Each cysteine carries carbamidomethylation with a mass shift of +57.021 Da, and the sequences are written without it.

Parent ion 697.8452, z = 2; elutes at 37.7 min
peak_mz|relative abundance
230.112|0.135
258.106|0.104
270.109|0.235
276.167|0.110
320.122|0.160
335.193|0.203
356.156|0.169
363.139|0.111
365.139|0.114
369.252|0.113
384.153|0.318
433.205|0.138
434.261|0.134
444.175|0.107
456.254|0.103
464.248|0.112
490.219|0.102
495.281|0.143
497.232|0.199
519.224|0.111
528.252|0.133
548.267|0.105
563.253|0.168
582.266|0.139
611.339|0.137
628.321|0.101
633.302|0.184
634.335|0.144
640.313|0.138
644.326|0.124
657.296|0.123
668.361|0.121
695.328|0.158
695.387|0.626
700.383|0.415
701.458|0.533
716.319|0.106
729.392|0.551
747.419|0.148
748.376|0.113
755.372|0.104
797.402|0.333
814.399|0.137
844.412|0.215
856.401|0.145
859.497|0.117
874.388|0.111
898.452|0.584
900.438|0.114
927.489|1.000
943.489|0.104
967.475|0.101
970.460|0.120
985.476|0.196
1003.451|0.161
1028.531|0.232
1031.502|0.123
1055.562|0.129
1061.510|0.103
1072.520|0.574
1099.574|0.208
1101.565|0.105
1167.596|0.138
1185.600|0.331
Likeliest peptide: (+26.02)-EGGNITEAYVSTK
Confidence: 0.90
Calculated mass: 1393.6725 Da | Backbone bonds with an ion: 7 of 12 | Precursor neutral mass: 1393.676 Da
Assigned peaks:
898.45	y8+
797.40	y7+
384.15	b4+
270.11	b3+
335.19	y3+
497.23	b5+
356.16	a4+
434.26	y4+
668.36	y6+

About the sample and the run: This one is from Arabidopsis thaliana. Conditions of this sample: extract: IgG bead affinity purification, in-gel tryptic digest. Proteins were proteolysed with trypsin. The experiment used maXis as its mass spectrometer.